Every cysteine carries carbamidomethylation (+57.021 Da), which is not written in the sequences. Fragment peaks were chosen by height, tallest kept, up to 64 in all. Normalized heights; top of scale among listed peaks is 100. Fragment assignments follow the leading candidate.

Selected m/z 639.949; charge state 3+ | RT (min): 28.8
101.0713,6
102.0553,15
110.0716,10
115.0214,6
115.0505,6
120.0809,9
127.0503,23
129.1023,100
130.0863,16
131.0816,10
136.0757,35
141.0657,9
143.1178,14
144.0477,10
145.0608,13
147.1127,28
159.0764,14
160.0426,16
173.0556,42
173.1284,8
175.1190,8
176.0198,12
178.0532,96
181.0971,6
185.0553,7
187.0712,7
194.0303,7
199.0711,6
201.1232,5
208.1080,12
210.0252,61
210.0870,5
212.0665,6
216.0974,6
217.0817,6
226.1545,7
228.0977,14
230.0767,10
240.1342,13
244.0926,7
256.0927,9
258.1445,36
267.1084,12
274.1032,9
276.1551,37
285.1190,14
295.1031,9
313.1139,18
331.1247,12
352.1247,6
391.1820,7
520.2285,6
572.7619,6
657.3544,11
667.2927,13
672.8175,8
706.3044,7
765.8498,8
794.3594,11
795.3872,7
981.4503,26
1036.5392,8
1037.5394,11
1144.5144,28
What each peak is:
- y1 +K, 147.11
- y2 +E, 276.16
- y3 +D, 391.18
- y4 +E, 520.23
- y5 +F, 667.29
- y6 +K, 795.39
- y8 +GE, 981.45
- y9 +Y, 1144.51
- y9^2, 572.76
- y11^2 +SI, 672.82
- y13^2 +GE, 765.85
- y14^2 +G, 794.36
- b2 +GN[Deamidated], 173.06
- b3 +G, 230.08
- b4 +T, 331.12
- y1-H2O, 129.10
- y1-NH3, 130.09
- y2-H2O, 258.14
- b3-H2O, 212.07
- b4-H2O, 313.11
- a2, 145.06
- internal GTG, 216.10
- internal GGE, 244.09
- internal N[Deamidated]GT-H2O, 256.09
- internal N[Deamidated]GT, 274.10
- imm. E, 102.06
- imm. F, 120.08
- imm. Y, 136.08
Leading candidate: GN[Deamidated]GTGGESIYGEKFEDEK
Posterior probability: 0.98
PTMs: deamidation on N2
Matched intensity: 52%
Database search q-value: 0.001
Observed mass: 1916.825 Da

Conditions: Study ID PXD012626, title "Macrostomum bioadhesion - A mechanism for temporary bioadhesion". The sample derives from Macrostomum lignano. Recorded for this sample: strain: DV1; material: adhesive footprints. Cleavage enzyme: trypsin. Data were collected with HCD fragmentation on Q Exactive.